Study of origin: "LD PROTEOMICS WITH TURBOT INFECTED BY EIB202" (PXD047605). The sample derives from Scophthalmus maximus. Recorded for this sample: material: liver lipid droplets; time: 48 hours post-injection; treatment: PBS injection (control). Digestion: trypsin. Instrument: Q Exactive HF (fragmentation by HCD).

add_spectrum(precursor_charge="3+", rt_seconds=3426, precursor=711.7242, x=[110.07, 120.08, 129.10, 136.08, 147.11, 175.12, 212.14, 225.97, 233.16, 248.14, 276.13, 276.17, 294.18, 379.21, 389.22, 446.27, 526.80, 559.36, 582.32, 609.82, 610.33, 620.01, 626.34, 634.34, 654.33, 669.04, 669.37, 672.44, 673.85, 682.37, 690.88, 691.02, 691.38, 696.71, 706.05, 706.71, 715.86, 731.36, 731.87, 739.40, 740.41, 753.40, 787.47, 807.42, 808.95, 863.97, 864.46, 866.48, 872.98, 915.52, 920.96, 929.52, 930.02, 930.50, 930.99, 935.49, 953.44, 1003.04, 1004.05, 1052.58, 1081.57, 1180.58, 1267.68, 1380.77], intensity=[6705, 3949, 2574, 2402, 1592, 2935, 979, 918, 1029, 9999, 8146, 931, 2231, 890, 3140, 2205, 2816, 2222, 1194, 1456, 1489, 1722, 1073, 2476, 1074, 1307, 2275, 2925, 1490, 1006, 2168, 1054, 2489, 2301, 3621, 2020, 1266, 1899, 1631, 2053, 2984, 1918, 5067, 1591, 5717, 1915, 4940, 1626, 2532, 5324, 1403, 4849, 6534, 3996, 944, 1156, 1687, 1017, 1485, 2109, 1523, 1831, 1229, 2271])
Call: (+57.02)-AFLQHVLSQHQDLLSAIR
Certainty: 0.70
Alternative assignments: other, 0.30
Identified fragments:
y1: 175.12
y4: 446.27
y5: 559.36
y6: 672.44
y7: 787.47
y8: 915.52
y9: 1052.58
y9^2: 526.80
y11: 1267.68
y11^2: 634.34
y12: 1380.77
y12^2: 690.88
y13^2: 740.41
y14^2: 808.95
y15^2: 872.98
y16^2: 929.52
y16^3: 620.01
y17^2: 1003.04
y17^3: 669.04
b2: 276.13
b3: 389.22
b5: 654.33
b6: 753.40
b7: 866.48
b9: 1081.57
b10^2: 609.82
b11^2: 673.85
b12^2: 731.36
y10-17^2: 582.32
y12-17^2: 682.37
y15-18^2: 863.97
y15-17^2: 864.46
a2: 248.14
a5: 626.34
precursor-17^3: 706.05
internal LQH: 379.21
imm H: 110.07
imm F: 120.08
y17^3 M+1: 669.37
y12^2 M+1: 691.38
y16^2 M+1: 930.02